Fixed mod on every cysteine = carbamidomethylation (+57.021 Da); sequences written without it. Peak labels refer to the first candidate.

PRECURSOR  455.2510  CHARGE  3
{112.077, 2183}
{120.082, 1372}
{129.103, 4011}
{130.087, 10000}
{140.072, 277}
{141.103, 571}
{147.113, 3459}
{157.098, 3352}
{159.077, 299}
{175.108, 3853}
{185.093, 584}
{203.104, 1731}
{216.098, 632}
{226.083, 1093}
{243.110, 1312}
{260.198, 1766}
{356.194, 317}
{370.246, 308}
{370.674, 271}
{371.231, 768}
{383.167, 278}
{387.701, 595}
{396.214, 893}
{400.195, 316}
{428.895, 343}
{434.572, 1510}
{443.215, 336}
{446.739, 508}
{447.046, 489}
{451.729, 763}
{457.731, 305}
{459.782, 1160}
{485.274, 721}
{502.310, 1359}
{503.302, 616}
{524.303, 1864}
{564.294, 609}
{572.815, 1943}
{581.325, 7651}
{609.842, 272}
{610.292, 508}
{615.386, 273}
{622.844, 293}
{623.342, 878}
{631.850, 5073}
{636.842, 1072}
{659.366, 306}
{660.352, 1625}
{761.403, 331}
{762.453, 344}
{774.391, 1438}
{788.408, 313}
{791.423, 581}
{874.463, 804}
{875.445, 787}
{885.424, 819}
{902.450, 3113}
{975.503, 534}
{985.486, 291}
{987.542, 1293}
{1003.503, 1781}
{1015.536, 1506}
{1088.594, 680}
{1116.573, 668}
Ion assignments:
* 147.11 = y(1) +K
* 260.20 = y(2) +I
* 615.39 = y(5) +LNQ
* 762.45 = y(6) +F
* 459.78 = y(7)²⁺ +R
* 524.30 = y(8)²⁺ +E
* 581.33 = y(9)²⁺ +N
* 631.85 = y(10)²⁺ +T
* 203.10 = b(2) +TT
* 129.10 = y(1)-H2O
* 130.09 = y(1)-NH3
* 370.25 = y(3)-H2O
* 371.23 = y(3)-NH3
* 485.27 = y(4)-NH3
* 572.82 = y(9)-NH3²⁺
* 622.84 = y(10)-H2O²⁺
* 623.34 = y(10)-NH3²⁺
* 185.09 = b(2)-H2O
* 175.11 = a(2)
* 216.10 = TN internal
* 243.11 = NQ internal
* 356.19 = LNQ internal
* 400.20 = NER internal
* 120.08 = imm. F
Candidate peptides: {"TTNERFLNQIK": "high, 99%"}
Chemical formula: C59H98N18O19
Calculated mass: 1362.7256 Da
Bonds covered: 8 of 10
From protein: Small ribosomal subunit protein mS29 (DAP3, P51398)
Measured neutral mass: 1362.731 Da

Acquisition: Species sampled: Homo sapiens. Digestion was done with trypsin. The fragments were produced by HCD.